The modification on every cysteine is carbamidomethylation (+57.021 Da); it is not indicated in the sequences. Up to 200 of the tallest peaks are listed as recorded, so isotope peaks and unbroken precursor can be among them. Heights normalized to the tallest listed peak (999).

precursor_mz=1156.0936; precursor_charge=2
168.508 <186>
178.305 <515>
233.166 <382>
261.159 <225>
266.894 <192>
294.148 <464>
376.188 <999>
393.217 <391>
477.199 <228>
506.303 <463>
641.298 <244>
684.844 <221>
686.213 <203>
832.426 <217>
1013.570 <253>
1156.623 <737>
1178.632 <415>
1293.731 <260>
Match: IFDVDNSQTITTDELLLVM[+15.9949]K
Probability: 0.90
Elemental formula: C101H167N23O36S
Calculated monoisotopic mass: 2310.1665 Da
Explained intensity: 54%
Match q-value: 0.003
Neutral mass: 2310.173 Da
Residues the ladder does not order: I1-F2, V4-I10, T11-L16, M19-K20
Peaks accounted for:
m/z 233.166: a2+
m/z 261.159: b2+
m/z 294.148: y2+
m/z 376.188: b3+
m/z 393.217: y3+
m/z 477.199: int. FDVD
m/z 506.303: y4+
m/z 1178.632: y10+

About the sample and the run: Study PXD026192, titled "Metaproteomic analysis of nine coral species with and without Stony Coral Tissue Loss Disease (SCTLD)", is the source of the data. The sample: organism: Diploria labyrinthiformis; material: coral nubbin (tissue with skeleton). Peptides were generated by digestion with trypsin. Spectra from Orbitrap Fusion Lumos.